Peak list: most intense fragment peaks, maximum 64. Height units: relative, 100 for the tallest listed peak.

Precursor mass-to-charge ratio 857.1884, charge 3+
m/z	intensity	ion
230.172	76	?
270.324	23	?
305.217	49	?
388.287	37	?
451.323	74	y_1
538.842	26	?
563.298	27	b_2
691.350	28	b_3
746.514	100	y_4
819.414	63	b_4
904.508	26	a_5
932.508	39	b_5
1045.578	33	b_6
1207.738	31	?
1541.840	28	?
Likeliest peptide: [+304.2071]-EEQQLLASTSK[+304.2071]PVVK[+304.2071] [near certain]
Mods: a TMTpro tag on the N-terminus, a TMTpro tag on K11 and a TMTpro tag on K15
Theoretical neutral mass: 2568.5308 Da
Mass error: +4.9 ppm
Share of listed intensity explained: 59%
Backbone bonds with an ion: 7 of 14
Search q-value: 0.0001
Protein match: BTB/POZ domain-containing adapter for CUL3-mediated RhoA degradation protein 1 (Kctd13, Q8BGV7)
Protein positions: 158-172
Organism: Mus musculus
Order taken from the database: E1-E2, A7-K11, P12-V14

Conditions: Material from Mus musculus was analysed. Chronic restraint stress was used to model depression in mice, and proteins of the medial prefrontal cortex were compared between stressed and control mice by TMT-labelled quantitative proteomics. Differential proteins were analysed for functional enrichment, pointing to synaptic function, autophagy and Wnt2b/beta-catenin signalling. Conditions of this sample: material: medial prefrontal cortex. The protein sample was treated with trypsin for digestion. Spectrometer: Orbitrap Fusion Lumos.